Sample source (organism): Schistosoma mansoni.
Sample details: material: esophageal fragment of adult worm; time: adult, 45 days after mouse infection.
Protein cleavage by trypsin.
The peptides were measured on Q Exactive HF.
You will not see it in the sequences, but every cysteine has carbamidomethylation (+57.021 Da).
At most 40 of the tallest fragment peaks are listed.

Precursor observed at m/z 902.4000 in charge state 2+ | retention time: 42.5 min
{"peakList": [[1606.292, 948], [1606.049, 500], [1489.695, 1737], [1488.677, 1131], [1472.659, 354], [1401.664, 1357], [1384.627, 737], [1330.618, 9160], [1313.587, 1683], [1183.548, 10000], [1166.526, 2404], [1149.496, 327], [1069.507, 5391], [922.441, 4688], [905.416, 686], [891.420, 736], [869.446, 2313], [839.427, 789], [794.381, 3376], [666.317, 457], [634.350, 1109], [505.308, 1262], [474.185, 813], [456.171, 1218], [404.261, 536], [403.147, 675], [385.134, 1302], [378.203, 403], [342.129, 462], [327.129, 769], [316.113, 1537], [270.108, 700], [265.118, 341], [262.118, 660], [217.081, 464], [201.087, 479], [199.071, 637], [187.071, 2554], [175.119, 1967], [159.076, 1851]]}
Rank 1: DAESAFNFQCETTKR (99%)
Molecular formula: C75H114N22O28S | Intensity explained: 84% | Observed mass: 1802.785 Da
Explained peaks: 159.076 [a2], 175.119 [y1], 187.071 [b2], 199.071 [internal-ES-H2O], 201.087 [internal-AE], 217.081 [internal-ES], 262.118 [internal-FN], 316.113 [b3], 385.134 [b4-H2O], 403.147 [b4], 404.261 [y3], 456.171 [b5-H2O], 474.185 [b5], 505.308 [y4], 634.350 [y5], 794.381 [y6], 905.416 [y7-NH3], 922.441 [y7], 1069.507 [y8], 1166.526 [y9-NH3], 1183.548 [y9], 1313.587 [y10-NH3], 1330.618 [y10], 1384.627 [y11-NH3], 1401.664 [y11], 1488.677 [y12]